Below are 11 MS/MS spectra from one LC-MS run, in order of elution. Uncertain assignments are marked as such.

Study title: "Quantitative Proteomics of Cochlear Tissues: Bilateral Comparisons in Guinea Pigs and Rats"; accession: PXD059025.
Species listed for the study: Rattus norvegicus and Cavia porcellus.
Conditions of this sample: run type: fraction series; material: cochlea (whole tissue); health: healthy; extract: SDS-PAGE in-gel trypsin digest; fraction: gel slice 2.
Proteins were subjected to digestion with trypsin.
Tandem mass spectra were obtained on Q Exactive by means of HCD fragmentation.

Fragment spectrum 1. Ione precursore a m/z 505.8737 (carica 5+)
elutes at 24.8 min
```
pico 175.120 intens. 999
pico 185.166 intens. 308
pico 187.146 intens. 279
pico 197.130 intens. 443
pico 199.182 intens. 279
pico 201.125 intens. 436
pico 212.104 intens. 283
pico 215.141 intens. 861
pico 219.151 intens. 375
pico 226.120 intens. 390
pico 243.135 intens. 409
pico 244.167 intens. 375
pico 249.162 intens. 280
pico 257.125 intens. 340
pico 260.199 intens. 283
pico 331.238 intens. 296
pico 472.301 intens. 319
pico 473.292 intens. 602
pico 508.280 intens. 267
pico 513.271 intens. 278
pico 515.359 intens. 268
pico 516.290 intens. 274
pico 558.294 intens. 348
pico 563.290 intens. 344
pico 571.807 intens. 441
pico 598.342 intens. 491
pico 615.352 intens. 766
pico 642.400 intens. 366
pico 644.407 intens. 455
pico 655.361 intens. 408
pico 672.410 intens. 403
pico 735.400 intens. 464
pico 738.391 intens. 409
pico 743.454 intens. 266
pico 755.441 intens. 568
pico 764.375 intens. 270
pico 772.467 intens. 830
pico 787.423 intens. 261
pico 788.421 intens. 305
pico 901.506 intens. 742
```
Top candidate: NKESVVFVQTDKPM[Oxidation]YKPGQSVK, about even, 60%
Observed mass: 2524.332 Da
Ion assignments:
- 226.120: b2-NH3+
- 516.290: b9++
- 558.294: b5+
- 615.352: y6+
- 743.454: y7+

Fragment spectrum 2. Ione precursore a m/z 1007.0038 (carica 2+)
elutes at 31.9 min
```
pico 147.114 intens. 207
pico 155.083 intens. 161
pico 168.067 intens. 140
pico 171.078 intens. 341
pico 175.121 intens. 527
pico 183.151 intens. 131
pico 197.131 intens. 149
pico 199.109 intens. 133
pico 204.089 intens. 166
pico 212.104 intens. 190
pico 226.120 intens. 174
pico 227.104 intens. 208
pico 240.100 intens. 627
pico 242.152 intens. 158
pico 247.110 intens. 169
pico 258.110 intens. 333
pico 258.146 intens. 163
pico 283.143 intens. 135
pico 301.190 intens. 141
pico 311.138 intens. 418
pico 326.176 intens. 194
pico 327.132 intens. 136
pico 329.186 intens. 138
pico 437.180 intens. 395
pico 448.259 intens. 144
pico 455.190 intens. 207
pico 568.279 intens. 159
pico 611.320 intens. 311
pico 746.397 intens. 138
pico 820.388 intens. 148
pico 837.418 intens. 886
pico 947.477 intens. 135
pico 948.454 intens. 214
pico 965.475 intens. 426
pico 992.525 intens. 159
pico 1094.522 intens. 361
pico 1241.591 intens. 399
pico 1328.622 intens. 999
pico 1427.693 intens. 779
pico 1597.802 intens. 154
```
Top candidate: EQASGIVSFEQPEYSVSR, almost certain, 99%
Precursor mass error: +22.0 ppm; Intensity explained: 71%; Protein: Integrin beta-4 (Itgb4, Q64632); Observed mass: 2011.993 Da
Ion assignments:
- 175.121: y1+
- 199.109: int PE-CO
- 226.120: int QP
- 227.104: int PE
- 240.100: b2-H2O+
- 258.110: b2+
- 258.146: int SGI
- 311.138: b3-H2O+
- 329.186: int ASGI
- 448.259: y4+
- 455.190: b5-H2O+
- 568.279: b6-H2O+
- 611.320: y5+
- 820.388: y7-NH3+
- 837.418: y7+
- 948.454: y8-NH3+
- 965.475: y8+
- 1094.522: y9+
- 1241.591: y10+
- 1328.622: y11+
- 1427.693: y12+
- 1597.802: y14+

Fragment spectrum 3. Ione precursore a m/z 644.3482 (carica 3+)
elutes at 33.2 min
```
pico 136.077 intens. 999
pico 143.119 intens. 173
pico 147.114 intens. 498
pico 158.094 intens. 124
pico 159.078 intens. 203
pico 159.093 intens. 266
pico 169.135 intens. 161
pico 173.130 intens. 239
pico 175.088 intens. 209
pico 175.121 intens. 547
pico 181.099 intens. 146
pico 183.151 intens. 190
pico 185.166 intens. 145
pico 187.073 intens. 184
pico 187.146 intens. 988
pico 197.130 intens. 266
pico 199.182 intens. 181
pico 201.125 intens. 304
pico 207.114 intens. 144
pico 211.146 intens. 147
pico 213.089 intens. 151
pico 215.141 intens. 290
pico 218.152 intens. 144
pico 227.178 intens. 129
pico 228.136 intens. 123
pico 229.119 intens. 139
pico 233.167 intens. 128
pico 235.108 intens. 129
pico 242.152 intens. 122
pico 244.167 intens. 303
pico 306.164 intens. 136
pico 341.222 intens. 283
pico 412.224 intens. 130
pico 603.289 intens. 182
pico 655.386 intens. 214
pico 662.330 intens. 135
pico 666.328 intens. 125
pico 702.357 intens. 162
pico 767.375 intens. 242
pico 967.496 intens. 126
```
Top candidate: TIFWTDSHLDRIEVAK, about even, 60%
Observed mass: 1930.023 Da
Ion assignments:
- 147.114: y1+
- 159.093: immonium W
- 187.146: a2+
- 197.130: b2-H2O+
- 201.125: y2-NH3+
- 215.141: b2+
- 218.152: y2+

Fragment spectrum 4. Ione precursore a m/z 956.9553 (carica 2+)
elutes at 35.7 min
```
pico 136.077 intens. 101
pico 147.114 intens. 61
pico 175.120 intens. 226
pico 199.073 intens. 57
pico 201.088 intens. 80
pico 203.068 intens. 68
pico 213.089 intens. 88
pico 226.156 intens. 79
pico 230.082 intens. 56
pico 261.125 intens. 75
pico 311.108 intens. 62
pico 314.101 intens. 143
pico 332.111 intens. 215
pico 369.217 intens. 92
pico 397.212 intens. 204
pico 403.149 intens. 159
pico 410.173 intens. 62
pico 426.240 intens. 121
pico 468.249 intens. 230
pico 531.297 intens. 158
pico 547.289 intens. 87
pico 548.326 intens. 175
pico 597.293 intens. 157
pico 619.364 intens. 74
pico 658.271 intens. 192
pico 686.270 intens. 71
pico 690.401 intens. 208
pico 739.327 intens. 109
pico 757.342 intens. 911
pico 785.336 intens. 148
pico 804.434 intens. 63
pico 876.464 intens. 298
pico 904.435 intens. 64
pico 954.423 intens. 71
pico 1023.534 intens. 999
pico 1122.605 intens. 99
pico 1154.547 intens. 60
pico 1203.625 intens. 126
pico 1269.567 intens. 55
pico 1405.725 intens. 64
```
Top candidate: [Acetyl]-SGADSEMAVFGEAAPYLR, highly likely, 90%
Precursor mass error: +15.0 ppm; Intensity explained: 45%; Observed mass: 1911.896 Da
Ion assignments:
- 136.077: immonium Y
- 175.120: y1+
- 314.101: int DSE-H2O
- 332.111: int DSE
- 403.149: int ADSE
- 531.297: y4-NH3+
- 548.326: y4+
- 619.364: y5+
- 690.401: y6+
- 876.464: y8+
- 1023.534: y9+
- 1122.605: y10+

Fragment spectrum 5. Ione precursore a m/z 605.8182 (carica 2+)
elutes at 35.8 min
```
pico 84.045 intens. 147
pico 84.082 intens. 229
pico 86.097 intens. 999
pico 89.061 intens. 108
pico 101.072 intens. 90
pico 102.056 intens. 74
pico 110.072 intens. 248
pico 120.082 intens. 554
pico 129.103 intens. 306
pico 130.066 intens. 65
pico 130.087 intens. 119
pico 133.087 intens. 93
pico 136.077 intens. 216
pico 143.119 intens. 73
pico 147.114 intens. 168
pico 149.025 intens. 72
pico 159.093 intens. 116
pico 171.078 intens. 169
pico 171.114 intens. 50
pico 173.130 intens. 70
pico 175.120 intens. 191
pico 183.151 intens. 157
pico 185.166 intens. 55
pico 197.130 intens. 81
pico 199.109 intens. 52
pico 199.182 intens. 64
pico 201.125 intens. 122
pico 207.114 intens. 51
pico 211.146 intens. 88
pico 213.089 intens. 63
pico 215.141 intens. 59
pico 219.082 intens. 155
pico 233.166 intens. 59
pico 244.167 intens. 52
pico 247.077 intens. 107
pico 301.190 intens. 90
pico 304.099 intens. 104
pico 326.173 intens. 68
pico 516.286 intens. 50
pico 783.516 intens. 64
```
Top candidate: DMGLTAFTNLK, highly likely, 90%
Precursor mass error: +12.8 ppm; Intensity explained: 48%; Observed mass: 1209.622 Da
Ion assignments:
- 84.082: immonium K-NH3
- 86.097: immonium L/I
- 120.082: immonium F
- 129.103: y1-H2O+
- 130.087: y1-NH3+
- 147.114: y1+
- 219.082: a2+
- 247.077: b2+
- 304.099: b3+

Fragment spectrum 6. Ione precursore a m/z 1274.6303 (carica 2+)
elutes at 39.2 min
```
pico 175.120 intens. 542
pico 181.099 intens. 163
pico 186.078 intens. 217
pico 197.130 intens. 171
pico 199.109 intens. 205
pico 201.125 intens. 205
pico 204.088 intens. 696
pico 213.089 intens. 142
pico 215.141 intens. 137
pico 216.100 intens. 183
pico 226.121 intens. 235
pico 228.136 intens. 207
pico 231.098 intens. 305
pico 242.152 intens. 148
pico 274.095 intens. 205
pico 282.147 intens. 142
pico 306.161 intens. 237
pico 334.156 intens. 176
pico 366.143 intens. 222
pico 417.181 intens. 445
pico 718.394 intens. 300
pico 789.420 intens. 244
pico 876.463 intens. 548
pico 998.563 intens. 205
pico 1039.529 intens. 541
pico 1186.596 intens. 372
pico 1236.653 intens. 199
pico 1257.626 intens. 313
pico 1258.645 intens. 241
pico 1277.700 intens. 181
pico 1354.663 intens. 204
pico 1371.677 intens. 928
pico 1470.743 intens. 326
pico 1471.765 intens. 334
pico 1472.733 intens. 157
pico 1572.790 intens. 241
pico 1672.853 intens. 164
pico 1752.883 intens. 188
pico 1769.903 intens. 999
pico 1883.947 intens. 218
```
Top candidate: TEWFTNPTTVNAFYSASTNQIR, almost certain, 99%
Precursor mass error: +16.9 ppm; Intensity explained: 68%; Observed mass: 2547.246 Da
Ion assignments:
- 175.120: y1+
- 181.099: int PT-H2O
- 199.109: int PT
- 201.125: int TV
- 213.089: b2-H2O+
- 216.100: int TN
- 231.098: b2+
- 242.152: int QI
- 306.161: int WF-CO
- 334.156: int WF
- 417.181: b3+
- 718.394: y6+
- 789.420: y7+
- 876.463: y8+
- 1039.529: y9+
- 1186.596: y10+
- 1257.626: y11+
- 1354.663: y12-NH3+
- 1371.677: y12+
- 1470.743: y13+
- 1672.853: y15+
- 1752.883: y16-NH3+
- 1769.903: y16+
- 1883.947: y17+

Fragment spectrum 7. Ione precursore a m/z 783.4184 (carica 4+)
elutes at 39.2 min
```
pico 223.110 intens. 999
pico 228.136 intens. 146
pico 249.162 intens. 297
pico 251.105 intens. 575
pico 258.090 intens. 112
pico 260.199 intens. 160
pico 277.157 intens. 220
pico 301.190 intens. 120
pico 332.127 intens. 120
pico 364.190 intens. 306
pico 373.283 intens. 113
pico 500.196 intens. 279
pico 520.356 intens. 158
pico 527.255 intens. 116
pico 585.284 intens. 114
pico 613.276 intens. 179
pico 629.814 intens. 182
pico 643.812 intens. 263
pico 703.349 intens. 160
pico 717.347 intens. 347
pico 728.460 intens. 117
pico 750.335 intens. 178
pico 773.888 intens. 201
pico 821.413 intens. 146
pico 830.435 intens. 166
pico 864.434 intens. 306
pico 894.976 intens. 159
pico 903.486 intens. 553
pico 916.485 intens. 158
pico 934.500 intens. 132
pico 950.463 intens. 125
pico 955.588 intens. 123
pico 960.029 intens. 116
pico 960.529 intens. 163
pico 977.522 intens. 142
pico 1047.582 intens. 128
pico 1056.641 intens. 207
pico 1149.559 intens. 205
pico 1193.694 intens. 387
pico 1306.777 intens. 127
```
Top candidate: SYIYLDTEAGVLPC[Carbamidomethyl]NQIHTVQAHFILK, highly likely, 90%
Precursor mass error: +15.6 ppm; Intensity explained: 60%; Observed mass: 3129.644 Da
Ion assignments:
- 223.110: a2+
- 228.136: int VQ
- 249.162: int YI-CO
- 251.105: b2+
- 260.199: y2+
- 277.157: int YI
- 364.190: b3+
- 373.283: y3+
- 500.196: int PC[Carbamidomethyl]NQ
- 520.356: y4+
- 527.255: b4+
- 728.460: y6+
- 894.976: y15-NH3++
- 903.486: y15++
- 955.588: y8+
- 960.029: y16++
- 960.529: y16++ isotope
- 1056.641: y9+
- 1193.694: y10+
- 1306.777: y11+

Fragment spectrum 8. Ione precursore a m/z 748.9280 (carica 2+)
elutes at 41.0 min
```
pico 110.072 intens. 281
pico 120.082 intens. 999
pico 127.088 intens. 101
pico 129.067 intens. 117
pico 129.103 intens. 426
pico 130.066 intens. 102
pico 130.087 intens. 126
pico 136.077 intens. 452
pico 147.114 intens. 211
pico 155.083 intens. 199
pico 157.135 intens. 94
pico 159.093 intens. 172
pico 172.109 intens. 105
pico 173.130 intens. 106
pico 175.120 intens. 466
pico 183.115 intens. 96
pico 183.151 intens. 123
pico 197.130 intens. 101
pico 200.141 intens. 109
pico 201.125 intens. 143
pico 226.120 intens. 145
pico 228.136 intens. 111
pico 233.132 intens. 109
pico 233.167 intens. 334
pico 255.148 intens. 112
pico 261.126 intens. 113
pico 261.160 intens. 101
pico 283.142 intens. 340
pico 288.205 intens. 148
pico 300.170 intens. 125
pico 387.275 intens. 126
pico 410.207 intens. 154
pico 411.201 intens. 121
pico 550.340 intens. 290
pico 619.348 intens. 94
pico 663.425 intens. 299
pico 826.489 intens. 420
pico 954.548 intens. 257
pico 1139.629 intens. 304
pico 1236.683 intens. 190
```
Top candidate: LFPGQQYLYVLR, almost certain, 99%
Precursor mass error: +15.2 ppm; Intensity explained: 61%; Protein: Ceruloplasmin (Cp, P13635); Observed mass: 1495.841 Da
Ion assignments:
- 120.082: immonium F
- 127.088: int PG-CO
- 136.077: immonium Y
- 155.083: int PG
- 175.120: y1+
- 233.167: a2+
- 261.160: b2+
- 283.142: int PGQ
- 288.205: y2+
- 387.275: y3+
- 411.201: int PGQQ
- 550.340: y4+
- 663.425: y5+
- 826.489: y6+
- 954.548: y7+
- 1139.629: y9+
- 1236.683: y10+

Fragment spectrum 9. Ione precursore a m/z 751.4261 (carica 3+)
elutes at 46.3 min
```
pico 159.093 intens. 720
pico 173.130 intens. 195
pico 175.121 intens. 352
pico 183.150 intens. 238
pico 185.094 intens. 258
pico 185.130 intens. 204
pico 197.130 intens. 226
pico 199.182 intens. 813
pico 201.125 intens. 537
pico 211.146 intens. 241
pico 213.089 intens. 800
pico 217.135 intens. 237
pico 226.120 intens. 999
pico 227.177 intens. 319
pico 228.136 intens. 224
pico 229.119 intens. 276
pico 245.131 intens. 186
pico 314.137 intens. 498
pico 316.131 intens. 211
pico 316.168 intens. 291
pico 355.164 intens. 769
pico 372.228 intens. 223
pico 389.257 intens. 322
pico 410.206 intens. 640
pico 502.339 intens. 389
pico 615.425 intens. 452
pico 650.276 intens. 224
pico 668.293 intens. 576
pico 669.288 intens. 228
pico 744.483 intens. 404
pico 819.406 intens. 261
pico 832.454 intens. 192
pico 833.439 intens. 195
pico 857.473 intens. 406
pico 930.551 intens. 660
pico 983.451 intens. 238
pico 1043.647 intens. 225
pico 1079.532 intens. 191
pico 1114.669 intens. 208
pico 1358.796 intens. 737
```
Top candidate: ILPDTPQEPFALWEILNKK, highly likely, 90%
Precursor mass error: +13.8 ppm; Intensity explained: 45%; Observed mass: 2251.256 Da
Ion assignments:
- 159.093: immonium W
- 199.182: a2+
- 227.177: b2+
- 314.137: int PDT
- 316.168: int PFA
- 355.164: int PQE
- 372.228: y3-NH3+
- 389.257: y3+
- 502.339: y4+
- 615.425: y5+
- 668.293: int PDTPQE
- 930.551: y7+
- 1114.669: y9+
- 1358.796: y11+

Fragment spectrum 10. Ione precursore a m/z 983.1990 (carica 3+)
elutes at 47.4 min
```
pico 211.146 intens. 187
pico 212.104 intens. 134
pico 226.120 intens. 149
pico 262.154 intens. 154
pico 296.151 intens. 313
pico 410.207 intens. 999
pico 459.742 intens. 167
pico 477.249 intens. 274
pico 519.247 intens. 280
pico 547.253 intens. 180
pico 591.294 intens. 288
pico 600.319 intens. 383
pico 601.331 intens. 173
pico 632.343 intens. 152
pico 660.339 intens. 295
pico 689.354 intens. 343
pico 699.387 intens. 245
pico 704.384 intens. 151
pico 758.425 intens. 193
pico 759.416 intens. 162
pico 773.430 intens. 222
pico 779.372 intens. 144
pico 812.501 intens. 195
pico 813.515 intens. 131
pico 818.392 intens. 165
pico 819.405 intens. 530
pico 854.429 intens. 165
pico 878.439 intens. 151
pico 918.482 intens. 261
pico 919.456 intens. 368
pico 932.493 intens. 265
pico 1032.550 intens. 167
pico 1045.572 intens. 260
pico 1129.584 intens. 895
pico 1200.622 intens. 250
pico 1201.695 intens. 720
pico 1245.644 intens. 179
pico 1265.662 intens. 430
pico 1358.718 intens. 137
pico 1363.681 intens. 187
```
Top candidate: VKWDAVPGATGYLILYAPLTEGLAGDEK, highly likely, 90%
Precursor mass error: +12.6 ppm; Intensity explained: 36%; Protein: Collagen alpha-1(XIV) chain (Col14a1, A6HRH1); Observed mass: 2946.575 Da
Ion assignments:
- 211.146: b2-NH3+
- 226.120: int PGA
- 519.247: y5+
- 547.253: int PGATGY
- 600.319: b5+
- 689.354: y7+
- 699.387: b6+
- 818.392: y8+
- 919.456: y9+
- 1129.584: y11+
- 1200.622: y12+
- 1245.644: b12+
- 1358.718: b13+
- 1363.681: y13+

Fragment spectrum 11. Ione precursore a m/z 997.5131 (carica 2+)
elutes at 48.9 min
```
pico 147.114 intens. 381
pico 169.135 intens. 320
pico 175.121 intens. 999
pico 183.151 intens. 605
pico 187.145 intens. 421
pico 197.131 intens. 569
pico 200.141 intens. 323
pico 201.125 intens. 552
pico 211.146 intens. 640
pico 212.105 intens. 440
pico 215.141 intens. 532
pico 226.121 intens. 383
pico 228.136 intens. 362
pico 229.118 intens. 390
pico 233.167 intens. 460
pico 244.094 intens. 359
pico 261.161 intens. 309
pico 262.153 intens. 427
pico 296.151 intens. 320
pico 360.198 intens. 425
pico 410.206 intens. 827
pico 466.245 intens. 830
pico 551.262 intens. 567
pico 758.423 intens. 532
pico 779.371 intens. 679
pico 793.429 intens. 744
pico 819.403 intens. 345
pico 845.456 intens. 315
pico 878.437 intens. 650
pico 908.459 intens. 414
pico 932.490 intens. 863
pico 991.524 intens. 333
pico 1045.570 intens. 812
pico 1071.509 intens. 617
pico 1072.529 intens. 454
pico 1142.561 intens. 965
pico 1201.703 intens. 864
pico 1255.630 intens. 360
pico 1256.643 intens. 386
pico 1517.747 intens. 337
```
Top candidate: LTYVDFLAYDVLDQYR, almost certain, 99%
Precursor mass error: +14.2 ppm; Intensity explained: 36%; Protein: Glutathione S-transferase B (GSTM1, P16413); Observed mass: 1993.012 Da
Ion assignments:
- 175.121: y1+
- 187.145: a2+
- 197.131: b2-H2O+
- 215.141: b2+
- 360.198: b3-H2O+
- 466.245: y3+
- 793.429: y6+
- 908.459: y7+
- 1071.509: y8+
- 1142.561: y9+
- 1255.630: y10+
- 1256.643: y10+ isotope
- 1517.747: y12+